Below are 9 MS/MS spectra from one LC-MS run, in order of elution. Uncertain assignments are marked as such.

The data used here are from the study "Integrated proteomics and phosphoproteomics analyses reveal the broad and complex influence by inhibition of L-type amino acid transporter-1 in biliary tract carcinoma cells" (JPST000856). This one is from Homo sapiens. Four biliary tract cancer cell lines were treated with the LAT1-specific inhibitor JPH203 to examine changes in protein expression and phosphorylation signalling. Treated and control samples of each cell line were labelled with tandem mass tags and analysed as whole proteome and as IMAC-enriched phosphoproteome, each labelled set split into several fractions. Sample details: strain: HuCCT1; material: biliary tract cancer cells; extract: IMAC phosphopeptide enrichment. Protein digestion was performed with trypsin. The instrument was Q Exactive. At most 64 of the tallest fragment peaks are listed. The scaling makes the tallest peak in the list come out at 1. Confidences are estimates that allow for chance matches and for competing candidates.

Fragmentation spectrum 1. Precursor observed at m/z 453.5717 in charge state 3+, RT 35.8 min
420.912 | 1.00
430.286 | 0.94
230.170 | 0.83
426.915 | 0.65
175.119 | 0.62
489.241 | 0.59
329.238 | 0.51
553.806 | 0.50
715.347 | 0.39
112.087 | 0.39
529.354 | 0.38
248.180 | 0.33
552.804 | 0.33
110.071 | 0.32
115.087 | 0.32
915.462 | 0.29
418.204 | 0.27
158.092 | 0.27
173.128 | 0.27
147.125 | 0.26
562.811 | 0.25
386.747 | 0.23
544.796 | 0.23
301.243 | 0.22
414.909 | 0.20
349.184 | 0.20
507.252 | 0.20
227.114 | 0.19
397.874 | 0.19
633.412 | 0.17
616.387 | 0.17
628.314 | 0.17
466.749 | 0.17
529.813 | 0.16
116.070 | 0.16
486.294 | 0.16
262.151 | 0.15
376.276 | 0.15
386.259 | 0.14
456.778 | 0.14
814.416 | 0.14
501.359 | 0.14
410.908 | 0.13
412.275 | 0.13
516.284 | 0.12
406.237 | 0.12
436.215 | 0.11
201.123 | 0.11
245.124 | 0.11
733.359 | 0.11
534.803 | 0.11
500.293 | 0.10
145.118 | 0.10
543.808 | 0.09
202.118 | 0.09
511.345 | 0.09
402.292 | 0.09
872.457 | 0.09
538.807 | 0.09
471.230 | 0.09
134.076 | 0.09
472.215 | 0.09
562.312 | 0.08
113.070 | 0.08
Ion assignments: y1 +R = 175.119 | y2 +S = 262.151 | y3 +S = 349.184 | b1 +[TMT6plex]-V = 329.238 | b2 +T = 430.286 | b3 +V = 529.354 | b4 +S = 616.387 | b5^2 +R = 386.747 | y1-NH3 = 158.092 | y2-NH3 = 245.124 | y4-H3PO4 = 418.204 | y5-H3PO4 = 489.241 | y9-H3PO4^2 = 466.749 | b2-H2O = 412.275 | b3-H2O = 511.345 | b7-H3PO4^2 = 456.778 | b8-H3PO4^2 = 500.293 | b9-H3PO4^2 = 543.808 | a1 = 301.243 | a2 = 402.292 | a3 = 501.359 | precursor-H3PO4^3 = 420.912 | int TV-CO = 173.128 | int TV = 201.123 | imm R-NH3 = 112.087 | tag ion = 230.170
Possible identities:
#1 [TMT6plex]-VTVSRAS[Phospho]SSR (confidence 65%)
#2 [TMT6plex]-VTVS[Phospho]RASSSR (confidence 25%)
Positional isomers that this scan does not fully resolve.
Species: Homo sapiens

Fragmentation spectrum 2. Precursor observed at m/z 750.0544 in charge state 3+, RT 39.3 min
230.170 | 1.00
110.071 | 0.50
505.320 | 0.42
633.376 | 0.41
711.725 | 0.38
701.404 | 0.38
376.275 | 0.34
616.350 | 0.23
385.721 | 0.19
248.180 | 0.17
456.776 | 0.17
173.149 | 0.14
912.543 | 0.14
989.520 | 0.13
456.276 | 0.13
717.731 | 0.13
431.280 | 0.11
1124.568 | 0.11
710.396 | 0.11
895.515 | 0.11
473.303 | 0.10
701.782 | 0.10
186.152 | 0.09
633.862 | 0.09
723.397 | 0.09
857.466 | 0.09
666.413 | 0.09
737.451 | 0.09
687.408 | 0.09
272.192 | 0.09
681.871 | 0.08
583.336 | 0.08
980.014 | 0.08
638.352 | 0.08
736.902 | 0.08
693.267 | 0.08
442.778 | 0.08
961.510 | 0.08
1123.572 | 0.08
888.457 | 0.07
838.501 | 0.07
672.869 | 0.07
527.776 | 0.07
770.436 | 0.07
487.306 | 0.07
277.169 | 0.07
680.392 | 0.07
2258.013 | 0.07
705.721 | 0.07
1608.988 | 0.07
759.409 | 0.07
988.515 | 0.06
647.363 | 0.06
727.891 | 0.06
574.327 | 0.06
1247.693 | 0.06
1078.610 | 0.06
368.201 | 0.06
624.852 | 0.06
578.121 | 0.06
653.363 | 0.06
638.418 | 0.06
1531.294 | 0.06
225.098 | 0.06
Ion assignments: y1 +K[TMT6plex] = 376.275 | y2 +E = 505.320 | y3 +Q = 633.376 | y4 +H = 770.436 | y4^2 = 385.721 | y5 +S = 857.466 | b2 +[TMT6plex]-SR = 473.303 | b7 = 912.543 | b7^2 = 456.776 | y2-H2O = 487.306 | y3-NH3 = 616.350 | y7-H3PO4^2 = 527.776 | b2-NH3 = 456.276 | b3-NH3^2 = 277.169 | b4-NH3 = 666.413 | b5-NH3 = 737.451 | b6-NH3 = 838.501 | b7-NH3 = 895.515 | b9-H2O = 1078.610 | b11-H3PO4^2 = 647.363 | b13-H3PO4^2 = 759.409 | int SH = 225.098 | imm H = 110.071 | tag ion = 230.170
Possible identities:
#1 [TMT6plex]-SRPLATGPSS[Phospho]QSHQEK[TMT6plex] (confidence 85%)
#2 [TMT6plex]-SRPLATGPS[Phospho]SQSHQEK[TMT6plex] (confidence 15%)
Positional isomers that this scan does not fully resolve.
Species: Homo sapiens
Order not fixed by the main ion series: S1-R2, P3-G7, P8-Q11

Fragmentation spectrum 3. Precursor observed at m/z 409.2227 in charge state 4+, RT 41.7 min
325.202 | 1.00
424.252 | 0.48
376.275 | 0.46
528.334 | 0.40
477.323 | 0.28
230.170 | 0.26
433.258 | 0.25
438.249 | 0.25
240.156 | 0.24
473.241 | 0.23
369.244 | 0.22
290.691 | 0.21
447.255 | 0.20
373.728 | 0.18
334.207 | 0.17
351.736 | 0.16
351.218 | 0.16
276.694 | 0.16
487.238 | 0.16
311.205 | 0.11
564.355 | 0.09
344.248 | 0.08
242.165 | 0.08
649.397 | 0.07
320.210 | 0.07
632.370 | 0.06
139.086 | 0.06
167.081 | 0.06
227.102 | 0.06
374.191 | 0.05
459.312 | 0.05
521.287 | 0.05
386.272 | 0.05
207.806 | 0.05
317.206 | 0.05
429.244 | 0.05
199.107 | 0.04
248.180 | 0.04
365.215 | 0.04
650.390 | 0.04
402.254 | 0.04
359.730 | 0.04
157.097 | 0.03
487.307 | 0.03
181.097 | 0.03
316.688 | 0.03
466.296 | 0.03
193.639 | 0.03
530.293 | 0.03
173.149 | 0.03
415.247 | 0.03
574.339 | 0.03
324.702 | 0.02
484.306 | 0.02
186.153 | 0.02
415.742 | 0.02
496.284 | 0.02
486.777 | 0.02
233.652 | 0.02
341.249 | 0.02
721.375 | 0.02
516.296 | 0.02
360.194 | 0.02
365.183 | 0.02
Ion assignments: y1 +K[TMT6plex] = 376.275 | y2 +T = 477.323 | y3 +S = 564.355 | b1 +[TMT6plex]-R = 386.272 | b1^2 = 193.639 | b2^2 +P = 242.165 | b3^2 +P = 290.691 | b4^2 +S[Phospho] = 374.191 | b6^2 +PE = 487.238 | y2-H2O = 459.312 | b2-NH3 = 466.296 | b2-NH3^2 = 233.652 | b4-H3PO4 = 649.397 | b4-H3PO4^2 = 325.202 | b4-H2O^2 = 365.183 | b5-H3PO4^2 = 373.728 | b6-H3PO4^2 = 438.249 | b7-H3PO4^2 = 486.777 | b8-H3PO4^2 = 530.293 | int PE-CO = 199.107 | int PE = 227.102 | tag ion = 230.170
Possible identities:
#1 [TMT6plex]-RPPS[Phospho]PEPSTK[TMT6plex] (confidence 99%)
Species: Homo sapiens
Order not fixed by the main ion series: P5-E6

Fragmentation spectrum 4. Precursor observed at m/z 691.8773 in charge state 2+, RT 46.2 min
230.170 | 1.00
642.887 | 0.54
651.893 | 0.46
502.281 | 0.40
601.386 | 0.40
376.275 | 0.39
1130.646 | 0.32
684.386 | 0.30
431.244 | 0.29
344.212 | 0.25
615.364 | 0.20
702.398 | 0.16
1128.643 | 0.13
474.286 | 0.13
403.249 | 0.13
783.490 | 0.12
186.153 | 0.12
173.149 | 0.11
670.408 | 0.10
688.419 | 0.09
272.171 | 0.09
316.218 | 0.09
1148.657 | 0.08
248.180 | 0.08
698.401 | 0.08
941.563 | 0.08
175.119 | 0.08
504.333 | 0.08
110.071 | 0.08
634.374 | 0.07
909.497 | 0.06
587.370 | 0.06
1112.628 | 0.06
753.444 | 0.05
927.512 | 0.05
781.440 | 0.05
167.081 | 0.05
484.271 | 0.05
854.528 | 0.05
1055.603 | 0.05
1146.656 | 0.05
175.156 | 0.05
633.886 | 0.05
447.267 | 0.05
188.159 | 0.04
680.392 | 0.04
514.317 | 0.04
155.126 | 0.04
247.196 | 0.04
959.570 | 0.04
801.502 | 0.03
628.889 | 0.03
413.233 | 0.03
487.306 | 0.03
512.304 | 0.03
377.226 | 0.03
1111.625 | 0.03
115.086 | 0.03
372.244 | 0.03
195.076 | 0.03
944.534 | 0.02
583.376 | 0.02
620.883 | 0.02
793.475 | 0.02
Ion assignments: y1 +K[TMT6plex] = 376.275 | y2 +Q = 504.333 | y3 +P = 601.386 | b1 +[TMT6plex]-N = 344.212 | b2 +S = 431.244 | b3 +A = 502.281 | b4 +I = 615.364 | y2-NH3 = 487.306 | y3-H2O = 583.376 | y4-H3PO4 = 670.408 | y5-H3PO4 = 783.490 | y6-H3PO4 = 854.528 | y7-H3PO4 = 941.563 | b2-H2O = 413.233 | b3-H2O = 484.271 | b5-H3PO4 = 684.386 | b6-H3PO4 = 781.440 | b7-H3PO4 = 909.497 | a1 = 316.218 | a2 = 403.249 | a3 = 474.286 | a4 = 587.370 | precursor-H3PO4^2 = 642.887 | tag ion = 230.170
Possible identities:
#1 [TMT6plex]-NSAIS[Phospho]PQK[TMT6plex] (confidence 99%)
Species: Homo sapiens
Order not fixed by the main ion series: none

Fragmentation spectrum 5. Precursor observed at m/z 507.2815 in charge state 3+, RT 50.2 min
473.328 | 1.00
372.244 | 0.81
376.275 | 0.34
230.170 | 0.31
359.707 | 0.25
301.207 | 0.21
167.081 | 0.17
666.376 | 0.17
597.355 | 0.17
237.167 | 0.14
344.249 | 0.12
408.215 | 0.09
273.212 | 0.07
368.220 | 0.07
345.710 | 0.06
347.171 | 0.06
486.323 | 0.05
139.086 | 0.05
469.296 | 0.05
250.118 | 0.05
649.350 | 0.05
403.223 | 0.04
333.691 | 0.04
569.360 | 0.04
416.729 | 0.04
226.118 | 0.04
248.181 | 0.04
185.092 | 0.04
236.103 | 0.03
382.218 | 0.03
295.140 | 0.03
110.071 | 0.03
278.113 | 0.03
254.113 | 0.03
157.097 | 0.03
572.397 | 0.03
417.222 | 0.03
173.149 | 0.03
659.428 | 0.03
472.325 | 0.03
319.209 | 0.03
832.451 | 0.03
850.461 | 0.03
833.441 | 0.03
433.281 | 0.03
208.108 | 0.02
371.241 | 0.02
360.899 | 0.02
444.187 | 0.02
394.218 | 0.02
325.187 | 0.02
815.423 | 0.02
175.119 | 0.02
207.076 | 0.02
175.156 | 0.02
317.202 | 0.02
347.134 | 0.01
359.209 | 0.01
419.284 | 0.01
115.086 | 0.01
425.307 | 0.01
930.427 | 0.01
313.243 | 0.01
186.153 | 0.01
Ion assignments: y1 +K[TMT6plex] = 376.275 | y2 +P = 473.328 | y2^2 = 237.167 | y3 +V = 572.397 | y4 +S = 659.428 | b1 +[TMT6plex]-A = 301.207 | b2 +A = 372.244 | b3 +P = 469.296 | b4 +Q = 597.355 | b5-H3PO4 = 666.376 | b7-H3PO4 = 850.461 | b7-H2O = 930.427 | a1 = 273.212 | a2 = 344.249 | a4 = 569.360 | int PS-CO = 157.097 | int PS-H2O = 167.081 | int PS = 185.092 | int PQ = 226.118 | tag ion = 230.170
Possible identities:
#1 [TMT6plex]-AAPQS[Phospho]PSVPK[TMT6plex] (confidence 99%)
Species: Homo sapiens
Order not fixed by the main ion series: S5-P6

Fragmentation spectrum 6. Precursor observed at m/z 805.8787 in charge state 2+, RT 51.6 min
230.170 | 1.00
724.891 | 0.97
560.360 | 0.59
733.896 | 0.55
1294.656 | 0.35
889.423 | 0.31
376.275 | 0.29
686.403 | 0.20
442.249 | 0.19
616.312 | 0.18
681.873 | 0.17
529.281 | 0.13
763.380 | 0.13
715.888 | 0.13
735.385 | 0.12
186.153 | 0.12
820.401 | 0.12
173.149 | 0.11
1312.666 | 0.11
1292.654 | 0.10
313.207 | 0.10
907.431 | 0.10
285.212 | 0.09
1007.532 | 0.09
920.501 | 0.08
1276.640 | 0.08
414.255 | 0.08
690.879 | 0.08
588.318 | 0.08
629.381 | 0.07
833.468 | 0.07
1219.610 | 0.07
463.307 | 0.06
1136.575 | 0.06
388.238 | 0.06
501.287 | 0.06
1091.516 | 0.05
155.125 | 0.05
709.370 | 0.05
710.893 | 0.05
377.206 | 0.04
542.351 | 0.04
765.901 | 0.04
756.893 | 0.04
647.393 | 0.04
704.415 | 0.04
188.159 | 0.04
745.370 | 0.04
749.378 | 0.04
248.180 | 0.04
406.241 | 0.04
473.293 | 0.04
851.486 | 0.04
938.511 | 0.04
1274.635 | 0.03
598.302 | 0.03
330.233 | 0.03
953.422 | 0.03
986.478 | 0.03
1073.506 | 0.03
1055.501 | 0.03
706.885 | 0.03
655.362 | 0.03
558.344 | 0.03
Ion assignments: y1 +K[TMT6plex] = 376.275 | y2 +S = 463.307 | y3 +P = 560.360 | y4 +S = 647.393 | y5 +G = 704.415 | y6 +F = 851.486 | y7 +S = 938.511 | b1 +[TMT6plex]-M[Oxidation] = 377.206 | y3-H2O = 542.351 | y4-H2O = 629.381 | y5-H2O = 686.403 | y6-H2O = 833.468 | y7-H2O = 920.501 | y8-H3PO4 = 1007.532 | y9-H3PO4 = 1136.575 | b2-CH4SO = 442.249 | b7-H3PO4 = 953.422 | precursor-H3PO4^2 = 756.893 | tag ion = 230.170
Possible identities:
#1 [TMT6plex]-M[Oxidation]ES[Phospho]SFGSPSK[TMT6plex] (confidence 65%)
#2 [TMT6plex]-M[Oxidation]ESS[Phospho]FGSPSK[TMT6plex] (confidence 30%)
Positional isomers that this scan does not fully resolve.
Species: Homo sapiens

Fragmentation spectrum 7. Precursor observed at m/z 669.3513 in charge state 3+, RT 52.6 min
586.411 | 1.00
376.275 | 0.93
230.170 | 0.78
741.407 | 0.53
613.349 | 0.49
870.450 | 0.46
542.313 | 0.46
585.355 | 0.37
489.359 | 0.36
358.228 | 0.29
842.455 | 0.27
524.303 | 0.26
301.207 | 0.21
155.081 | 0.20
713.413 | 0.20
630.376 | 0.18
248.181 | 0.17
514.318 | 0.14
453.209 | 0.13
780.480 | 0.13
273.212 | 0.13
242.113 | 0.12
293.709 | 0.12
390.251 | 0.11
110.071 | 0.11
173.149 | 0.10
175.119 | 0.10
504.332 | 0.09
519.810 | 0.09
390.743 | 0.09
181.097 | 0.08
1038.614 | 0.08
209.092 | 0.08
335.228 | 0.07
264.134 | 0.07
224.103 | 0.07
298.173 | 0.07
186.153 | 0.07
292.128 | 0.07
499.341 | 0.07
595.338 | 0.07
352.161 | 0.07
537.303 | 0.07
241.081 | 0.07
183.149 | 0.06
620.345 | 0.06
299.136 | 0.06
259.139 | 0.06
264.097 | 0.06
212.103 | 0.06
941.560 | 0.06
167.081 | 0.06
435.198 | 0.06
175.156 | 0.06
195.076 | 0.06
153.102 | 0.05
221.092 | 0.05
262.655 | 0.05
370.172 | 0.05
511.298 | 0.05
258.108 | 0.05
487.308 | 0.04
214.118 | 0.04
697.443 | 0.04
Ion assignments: y1 +K[TMT6plex] = 376.275 | y2 +L = 489.359 | y3 +P = 586.411 | y3^2 = 293.709 | b1 +[TMT6plex]-A = 301.207 | b2 +G = 358.228 | b4 +PS = 542.313 | b5 +A = 613.349 | b6 +Q = 741.407 | b7 +E = 870.450 | y4-H3PO4^2 = 335.228 | y7-H3PO4 = 941.560 | y8-H3PO4 = 1038.614 | y8-H3PO4^2 = 519.810 | b4-H2O = 524.303 | b5-H2O = 595.338 | a1 = 273.212 | a4 = 514.318 | a5 = 585.355 | a6 = 713.413 | a7 = 842.455 | int GP = 155.081 | int GPS-H2O = 224.103 | int GPS = 242.113 | int QE = 258.108 | int PGSQ = 370.172 | tag ion = 230.170
Possible identities:
#1 [TMT6plex]-AGPSAQEPGSQT[Phospho]PLK[TMT6plex] (confidence 90%)
#2 [TMT6plex]-AGPSAQEPGS[Phospho]QTPLK[TMT6plex] (confidence 5%)
Positional isomers that this scan does not fully resolve.
Species: Homo sapiens
Order not fixed by the main ion series: P3-S4, P8-T12

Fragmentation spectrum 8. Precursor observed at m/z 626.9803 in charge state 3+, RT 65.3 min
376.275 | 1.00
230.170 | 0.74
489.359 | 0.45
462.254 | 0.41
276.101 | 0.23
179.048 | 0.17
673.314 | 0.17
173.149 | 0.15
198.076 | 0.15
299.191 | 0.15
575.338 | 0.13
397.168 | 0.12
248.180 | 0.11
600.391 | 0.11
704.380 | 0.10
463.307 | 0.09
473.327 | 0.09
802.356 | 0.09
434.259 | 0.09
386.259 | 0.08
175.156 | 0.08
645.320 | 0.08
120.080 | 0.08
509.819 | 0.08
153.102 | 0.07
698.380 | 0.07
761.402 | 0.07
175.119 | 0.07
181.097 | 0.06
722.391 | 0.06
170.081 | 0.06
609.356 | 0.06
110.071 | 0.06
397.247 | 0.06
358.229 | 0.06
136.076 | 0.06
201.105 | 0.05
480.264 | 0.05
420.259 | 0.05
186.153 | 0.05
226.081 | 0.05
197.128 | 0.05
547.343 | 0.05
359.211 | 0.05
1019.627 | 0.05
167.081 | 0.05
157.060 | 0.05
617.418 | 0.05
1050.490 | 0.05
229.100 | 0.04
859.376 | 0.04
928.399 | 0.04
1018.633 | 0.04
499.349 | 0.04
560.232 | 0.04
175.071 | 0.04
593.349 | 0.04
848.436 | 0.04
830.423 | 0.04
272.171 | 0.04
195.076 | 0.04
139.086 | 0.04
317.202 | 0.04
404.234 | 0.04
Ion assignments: y1 +K[TMT6plex] = 376.275 | y2 +L = 489.359 | y3 +Q = 617.418 | b1 +[TMT6plex]-S[Phospho] = 397.168 | b2 +Y = 560.232 | b3 +L = 673.314 | b4 +E = 802.356 | b5 +G = 859.376 | y3-NH3 = 600.391 | b2-H3PO4 = 462.254 | b3-H3PO4 = 575.338 | b4-H3PO4 = 704.380 | b5-H3PO4 = 761.402 | b6-H3PO4 = 848.436 | b6-H2O = 928.399 | b8-H3PO4 = 1050.490 | a3 = 645.320 | int SS-H2O = 157.060 | int SS = 175.071 | imm Y = 136.076 | tag ion = 230.170
Possible identities:
#1 [TMT6plex]-S[Phospho]YLEGSSDNQLK[TMT6plex] (confidence 99%)
Species: Homo sapiens
Order not fixed by the main ion series: S6-N9

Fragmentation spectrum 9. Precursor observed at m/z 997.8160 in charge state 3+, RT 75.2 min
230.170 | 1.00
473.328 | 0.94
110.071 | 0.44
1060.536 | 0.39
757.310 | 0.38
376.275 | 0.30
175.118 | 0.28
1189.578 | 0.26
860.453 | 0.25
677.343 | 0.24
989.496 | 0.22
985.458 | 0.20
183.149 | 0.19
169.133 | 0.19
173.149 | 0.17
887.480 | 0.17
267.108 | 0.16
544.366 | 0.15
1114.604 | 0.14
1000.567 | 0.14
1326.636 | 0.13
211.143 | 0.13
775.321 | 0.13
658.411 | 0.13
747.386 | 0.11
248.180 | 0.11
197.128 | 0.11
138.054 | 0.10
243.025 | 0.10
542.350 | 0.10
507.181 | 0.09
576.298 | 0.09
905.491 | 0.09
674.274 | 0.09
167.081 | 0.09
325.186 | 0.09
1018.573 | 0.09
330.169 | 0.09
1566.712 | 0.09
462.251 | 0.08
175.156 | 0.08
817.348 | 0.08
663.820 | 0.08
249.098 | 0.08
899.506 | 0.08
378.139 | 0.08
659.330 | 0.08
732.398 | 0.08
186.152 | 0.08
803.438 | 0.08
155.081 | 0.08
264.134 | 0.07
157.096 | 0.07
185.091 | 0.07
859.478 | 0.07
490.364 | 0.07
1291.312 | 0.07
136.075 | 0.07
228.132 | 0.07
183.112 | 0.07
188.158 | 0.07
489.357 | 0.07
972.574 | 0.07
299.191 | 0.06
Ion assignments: y1 +R = 175.118 | y8 = 732.398 | y9 +A = 803.438 | y10 +G = 860.453 | y11 +E = 989.496 | y12 +A = 1060.536 | y13 +E = 1189.578 | y14 +H = 1326.636 | y14^2 = 663.820 | b3 +[TMT6plex]-S[Phospho]YN = 674.274 | b4 +T = 775.321 | b6 +PL = 985.458 | y16-NH3 = 1566.712 | b2-H3PO4 = 462.251 | b3-H3PO4 = 576.298 | b4-H3PO4 = 677.343 | b4-H2O = 757.310 | b6-H3PO4 = 887.480 | b7-H3PO4 = 1000.567 | b8-H3PO4 = 1114.604 | int PV-CO = 169.133 | int PL-CO = 183.149 | int PV = 197.128 | int PL = 211.143 | int LN = 228.132 | int EH-H2O = 249.098 | int EH = 267.108 | int LNP = 325.186 | imm H = 110.071 | imm Y = 136.075 | tag ion = 230.170
Possible identities:
#1 [TMT6plex]-S[Phospho]YNTPLLNPVQEHEAEGAAAGGTSIR (confidence 99%)
Species: Homo sapiens
Order not fixed by the main ion series: S1-N3, P5-L6, L7-E12, A19-I25